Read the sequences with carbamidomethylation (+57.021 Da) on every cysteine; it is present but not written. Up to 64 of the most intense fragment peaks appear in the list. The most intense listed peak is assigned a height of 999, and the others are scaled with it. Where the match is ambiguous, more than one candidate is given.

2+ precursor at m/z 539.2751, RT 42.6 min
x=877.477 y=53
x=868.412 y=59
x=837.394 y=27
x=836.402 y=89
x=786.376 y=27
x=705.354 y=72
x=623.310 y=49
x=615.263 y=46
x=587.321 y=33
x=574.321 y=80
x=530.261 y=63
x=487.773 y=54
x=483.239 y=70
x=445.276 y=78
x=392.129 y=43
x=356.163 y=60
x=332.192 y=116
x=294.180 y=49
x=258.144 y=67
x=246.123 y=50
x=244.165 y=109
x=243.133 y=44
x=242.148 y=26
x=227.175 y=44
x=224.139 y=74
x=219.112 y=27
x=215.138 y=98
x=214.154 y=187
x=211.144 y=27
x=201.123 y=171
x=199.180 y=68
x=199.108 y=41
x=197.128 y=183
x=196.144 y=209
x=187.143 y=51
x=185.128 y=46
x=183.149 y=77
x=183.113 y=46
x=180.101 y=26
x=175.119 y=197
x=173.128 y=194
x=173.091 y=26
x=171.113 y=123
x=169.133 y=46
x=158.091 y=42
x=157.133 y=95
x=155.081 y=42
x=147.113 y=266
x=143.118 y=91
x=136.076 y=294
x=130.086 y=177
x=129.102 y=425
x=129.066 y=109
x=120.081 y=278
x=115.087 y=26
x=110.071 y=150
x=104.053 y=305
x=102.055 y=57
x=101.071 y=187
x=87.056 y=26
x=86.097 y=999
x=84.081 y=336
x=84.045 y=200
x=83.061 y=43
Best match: QIMMEIGQK - 99%
Modifications: none; Chemical formula: C45H80N12O14S2; Theoretical neutral mass: 1076.5358 Da; Explained intensity: 53%; Bonds covered: 6 of 8; Protein: Chaperone protein DnaK (dnaK, G9FI63); Protein positions: 587-595; Observed mass: 1076.536 Da; Residues the ladder does not order: Q1-I2, G7-Q8
Annotation:
x=877.477 y=53 ann=n/a
x=868.412 y=59 ann=n/a
x=837.394 y=27 ann=n/a
x=836.402 y=89 ann=y7
x=786.376 y=27 ann=n/a
x=705.354 y=72 ann=y6
x=623.310 y=49 ann=n/a
x=615.263 y=46 ann=b5-H2O
x=587.321 y=33 ann=n/a
x=574.321 y=80 ann=y5
x=530.261 y=63 ann=precursor-H2O++
x=487.773 y=54 ann=n/a
x=483.239 y=70 ann=n/a
x=445.276 y=78 ann=y4
x=392.129 y=43 ann=int. MME
x=356.163 y=60 ann=b3-NH3
x=332.192 y=116 ann=y3
x=294.180 y=49 ann=n/a
x=258.144 y=67 ann=y2-NH3
x=246.123 y=50 ann=n/a
x=244.165 y=109 ann=n/a
x=243.133 y=44 ann=n/a
x=242.148 y=26 ann=b2
x=227.175 y=44 ann=n/a
x=224.139 y=74 ann=b2-H2O
x=219.112 y=27 ann=n/a
x=215.138 y=98 ann=n/a
x=214.154 y=187 ann=a2
x=211.144 y=27 ann=n/a
x=201.123 y=171 ann=n/a
x=199.180 y=68 ann=n/a
x=199.108 y=41 ann=n/a
x=197.128 y=183 ann=n/a
x=196.144 y=209 ann=n/a
x=187.143 y=51 ann=n/a
x=185.128 y=46 ann=n/a
x=183.149 y=77 ann=n/a
x=183.113 y=46 ann=n/a
x=180.101 y=26 ann=n/a
x=175.119 y=197 ann=n/a
x=173.128 y=194 ann=n/a
x=173.091 y=26 ann=n/a
x=171.113 y=123 ann=n/a
x=169.133 y=46 ann=n/a
x=158.091 y=42 ann=n/a
x=157.133 y=95 ann=n/a
x=155.081 y=42 ann=n/a
x=147.113 y=266 ann=y1
x=143.118 y=91 ann=n/a
x=136.076 y=294 ann=n/a
x=130.086 y=177 ann=y1-NH3
x=129.102 y=425 ann=y1-H2O
x=129.066 y=109 ann=n/a
x=120.081 y=278 ann=n/a
x=115.087 y=26 ann=n/a
x=110.071 y=150 ann=n/a
x=104.053 y=305 ann=Imm-M
x=102.055 y=57 ann=Imm-E
x=101.071 y=187 ann=a1
x=87.056 y=26 ann=n/a
x=86.097 y=999 ann=Imm-L/I
x=84.081 y=336 ann=Imm-K-NH3
x=84.045 y=200 ann=Imm-E-H2O
x=83.061 y=43 ann=n/a

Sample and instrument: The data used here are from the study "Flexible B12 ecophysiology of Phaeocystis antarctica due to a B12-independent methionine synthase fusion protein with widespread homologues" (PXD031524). The biological source of the sample is Phaeocystis antarctica. The sample was digested using trypsin. Instrument | Q Exactive.